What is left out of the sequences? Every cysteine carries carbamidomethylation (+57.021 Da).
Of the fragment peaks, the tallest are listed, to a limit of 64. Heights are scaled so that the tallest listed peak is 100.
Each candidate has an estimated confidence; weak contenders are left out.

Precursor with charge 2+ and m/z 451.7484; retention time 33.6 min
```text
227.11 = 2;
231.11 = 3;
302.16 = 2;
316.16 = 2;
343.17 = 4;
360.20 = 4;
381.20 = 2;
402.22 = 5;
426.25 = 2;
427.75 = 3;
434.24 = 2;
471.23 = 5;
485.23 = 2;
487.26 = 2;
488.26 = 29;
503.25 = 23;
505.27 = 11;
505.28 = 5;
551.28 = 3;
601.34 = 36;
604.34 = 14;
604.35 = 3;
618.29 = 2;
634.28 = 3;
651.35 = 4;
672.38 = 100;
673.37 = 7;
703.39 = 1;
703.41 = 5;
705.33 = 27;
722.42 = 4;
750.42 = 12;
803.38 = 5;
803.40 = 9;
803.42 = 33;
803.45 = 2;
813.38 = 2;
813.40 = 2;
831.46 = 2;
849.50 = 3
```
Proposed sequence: VMALQQGR
How sure: confident
Elemental formula: C37H67N13O11S | Calculated monoisotopic mass: 901.4804 Da | Bond coverage: 5 of 7 | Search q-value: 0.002 | Source protein: Tail fiber protein (A0A6M4B7C7) | Position in protein: 260-267 | Observed mass: 901.482 Da | Specificity: one end was not made by the enzyme
Ions assigned: b2 = 231.11; b3 = 302.16; y3-NH3 = 343.17; y3 = 360.20; y7^2 = 402.22; y4-NH3 = 471.23; y4 = 488.26; y5 = 601.34; y6 = 672.38; y7 = 803.42

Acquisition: Peptides were generated by digestion with trypsin. For these measurements the instrument was timsTOF HT.